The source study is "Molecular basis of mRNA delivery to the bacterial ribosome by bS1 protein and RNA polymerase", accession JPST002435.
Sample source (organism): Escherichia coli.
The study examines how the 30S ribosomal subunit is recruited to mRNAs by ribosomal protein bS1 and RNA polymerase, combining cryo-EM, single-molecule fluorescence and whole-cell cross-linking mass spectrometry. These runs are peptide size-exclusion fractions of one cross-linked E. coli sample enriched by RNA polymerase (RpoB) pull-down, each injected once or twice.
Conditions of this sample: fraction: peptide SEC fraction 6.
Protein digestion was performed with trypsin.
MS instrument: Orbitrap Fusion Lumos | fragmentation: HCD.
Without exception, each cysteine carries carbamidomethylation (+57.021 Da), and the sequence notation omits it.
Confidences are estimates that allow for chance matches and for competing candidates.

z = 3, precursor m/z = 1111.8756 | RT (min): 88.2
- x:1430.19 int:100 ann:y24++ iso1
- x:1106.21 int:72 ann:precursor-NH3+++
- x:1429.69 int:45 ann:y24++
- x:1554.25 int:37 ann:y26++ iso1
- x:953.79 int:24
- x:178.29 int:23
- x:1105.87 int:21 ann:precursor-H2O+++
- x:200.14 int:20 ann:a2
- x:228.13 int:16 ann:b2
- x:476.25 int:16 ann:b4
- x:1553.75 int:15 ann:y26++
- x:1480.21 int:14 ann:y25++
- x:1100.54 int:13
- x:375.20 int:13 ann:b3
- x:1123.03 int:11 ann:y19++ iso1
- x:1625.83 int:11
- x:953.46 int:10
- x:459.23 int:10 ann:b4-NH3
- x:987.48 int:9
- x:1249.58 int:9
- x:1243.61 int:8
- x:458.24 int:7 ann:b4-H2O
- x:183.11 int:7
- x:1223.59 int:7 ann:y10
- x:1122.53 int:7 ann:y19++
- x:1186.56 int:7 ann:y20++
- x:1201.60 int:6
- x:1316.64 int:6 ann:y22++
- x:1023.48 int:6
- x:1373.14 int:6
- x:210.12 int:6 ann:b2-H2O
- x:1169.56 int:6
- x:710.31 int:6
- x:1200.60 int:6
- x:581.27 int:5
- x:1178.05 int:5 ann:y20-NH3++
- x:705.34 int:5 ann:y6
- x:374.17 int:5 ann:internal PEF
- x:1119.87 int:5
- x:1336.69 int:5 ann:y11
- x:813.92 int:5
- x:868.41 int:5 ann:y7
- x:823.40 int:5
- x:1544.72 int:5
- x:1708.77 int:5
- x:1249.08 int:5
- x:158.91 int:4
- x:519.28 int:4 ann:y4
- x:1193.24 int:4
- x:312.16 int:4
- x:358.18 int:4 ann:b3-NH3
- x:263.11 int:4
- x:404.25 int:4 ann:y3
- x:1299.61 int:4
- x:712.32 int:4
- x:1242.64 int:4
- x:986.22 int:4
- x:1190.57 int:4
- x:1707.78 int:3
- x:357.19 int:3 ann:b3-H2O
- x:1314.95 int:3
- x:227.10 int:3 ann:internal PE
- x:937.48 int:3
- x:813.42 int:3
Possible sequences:
#1 QVFTPEFLQGYADELQMLVQQYADDKEK - highly likely
Mods: none | Calculated monoisotopic mass: 3332.5911 Da | Bond coverage: 12 of 27 | Protein: Exodeoxyribonuclease I (sbcB, P04995) | Residues the ladder does not order: Q1-V2, P5-E6, F7-L8, G10-M17, V19-Q21, A23-D24, K26-K28